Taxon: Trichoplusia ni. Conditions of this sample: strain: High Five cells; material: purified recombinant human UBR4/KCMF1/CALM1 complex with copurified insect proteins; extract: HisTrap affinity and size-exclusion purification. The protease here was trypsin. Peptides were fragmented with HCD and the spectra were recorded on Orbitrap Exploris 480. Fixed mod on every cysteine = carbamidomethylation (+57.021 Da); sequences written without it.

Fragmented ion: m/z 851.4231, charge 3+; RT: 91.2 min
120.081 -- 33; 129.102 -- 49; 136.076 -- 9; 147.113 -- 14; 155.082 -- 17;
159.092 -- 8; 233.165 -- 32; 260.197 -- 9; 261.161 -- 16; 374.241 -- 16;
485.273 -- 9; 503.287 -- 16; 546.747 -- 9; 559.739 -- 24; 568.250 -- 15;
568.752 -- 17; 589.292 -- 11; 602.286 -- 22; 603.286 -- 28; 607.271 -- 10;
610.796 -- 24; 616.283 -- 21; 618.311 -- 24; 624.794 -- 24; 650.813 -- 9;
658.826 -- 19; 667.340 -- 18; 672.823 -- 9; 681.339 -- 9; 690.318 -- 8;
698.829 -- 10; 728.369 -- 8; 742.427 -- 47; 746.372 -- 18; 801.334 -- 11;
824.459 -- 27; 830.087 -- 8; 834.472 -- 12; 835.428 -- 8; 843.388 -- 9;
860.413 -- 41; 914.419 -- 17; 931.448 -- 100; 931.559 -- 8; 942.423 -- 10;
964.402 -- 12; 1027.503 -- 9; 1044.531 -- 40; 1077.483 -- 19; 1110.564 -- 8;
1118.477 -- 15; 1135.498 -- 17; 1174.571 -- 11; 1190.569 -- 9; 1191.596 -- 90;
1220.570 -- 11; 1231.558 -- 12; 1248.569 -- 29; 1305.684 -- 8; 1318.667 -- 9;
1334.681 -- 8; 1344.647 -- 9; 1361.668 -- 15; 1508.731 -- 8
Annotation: 147.113 y1, 260.197 y2, 374.241 y3, 503.287 y4, 618.311 y5, 746.372 y6, 860.413 y7, 931.448 y8, 1044.531 y9, 1191.596 y10, 1135.498 b9, 568.250 b9 2+, 1248.569 b10, 624.794 b10 2+, 1361.668 b11, 681.339 b11 2+, 1508.731 b12, 129.102 y1-H2O, 485.273 y4-H2O, 728.369 y6-H2O, 843.388 y7-NH3, 914.419 y8-NH3, 1027.503 y9-NH3, 1174.571 y10-NH3, 1118.477 b9-NH3, 559.739 b9-NH3 2+, 1231.558 b10-NH3, 616.283 b10-NH3 2+, 1344.647 b11-NH3, 672.823 b11-NH3 2+, 233.165 int(IF-CO), 261.161 int(IF), 120.081 Imm-F, 136.076 Imm-Y, 159.092 Imm-W, 568.752 b9 2+ 13C
Peptide matches:
- [Carbamyl]-KYGWRDDGNLIFIANQDENIK (low, 60%)